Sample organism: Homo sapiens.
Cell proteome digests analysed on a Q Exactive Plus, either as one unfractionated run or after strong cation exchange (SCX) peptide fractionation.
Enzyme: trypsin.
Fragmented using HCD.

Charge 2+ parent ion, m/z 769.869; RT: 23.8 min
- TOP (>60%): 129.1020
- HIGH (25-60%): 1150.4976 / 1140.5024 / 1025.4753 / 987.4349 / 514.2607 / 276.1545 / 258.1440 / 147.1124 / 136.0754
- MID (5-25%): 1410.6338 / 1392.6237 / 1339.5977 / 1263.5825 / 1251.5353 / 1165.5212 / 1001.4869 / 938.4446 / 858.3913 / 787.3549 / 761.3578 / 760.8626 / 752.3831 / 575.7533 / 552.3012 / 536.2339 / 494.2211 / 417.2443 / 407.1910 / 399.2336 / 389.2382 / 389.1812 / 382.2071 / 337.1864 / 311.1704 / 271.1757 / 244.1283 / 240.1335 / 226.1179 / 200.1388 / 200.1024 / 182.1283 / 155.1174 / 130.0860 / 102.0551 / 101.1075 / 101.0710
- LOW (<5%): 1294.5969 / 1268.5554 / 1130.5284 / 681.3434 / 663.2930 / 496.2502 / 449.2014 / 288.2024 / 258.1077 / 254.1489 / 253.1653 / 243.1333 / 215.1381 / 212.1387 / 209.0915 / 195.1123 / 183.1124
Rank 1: KAAQN[Deamidated]SGEAEYIEK - 99%
Modified residues: deamidation on N5; Formula: C65H103N17O26; Theoretical neutral mass: 1537.7260 Da; Intensity explained: 82%; Observed mass: 1537.723 Da; Order not shown by the fragments: G7-E8
Ions assigned: Q immonium (101.0710), a(1) (101.1075), E immonium (102.0551), y(1)-H2O (129.1020), y(1)-NH3 (130.0860), Y immonium (136.0754), y(1) (147.1124), b(2)-H2O (182.1283), b(2)-NH3 (183.1124), int AQ (200.1024), b(2) (200.1388), int IE-CO (215.1381), int IE (243.1333), b(3)-H2O (253.1653), b(3)-NH3 (254.1489), int GEA (258.1077), y(2)-H2O (258.1440), b(3) (271.1757), y(2) (276.1545), b(4)-NH3 (382.2071), y(3) (389.2382), b(4) (399.2336), b(10)^2 (494.2211), b(5)-H2O (496.2502), b(5) (514.2607), y(4) (552.3012), b(11)^2 (575.7533), y(5) (681.3434), y(6) (752.3831), precursor-H2O^2 (760.8626), precursor-NH3^2 (761.3578), b(8) (787.3549), b(9) (858.3913), y(8) (938.4446), b(10) (987.4349), y(9) (1025.4753), y(10) (1140.5024), b(11) (1150.4976), y(11)-NH3 (1251.5353), b(12) (1263.5825), y(11) (1268.5554), y(12) (1339.5977), b(13) (1392.6237), y(13) (1410.6338)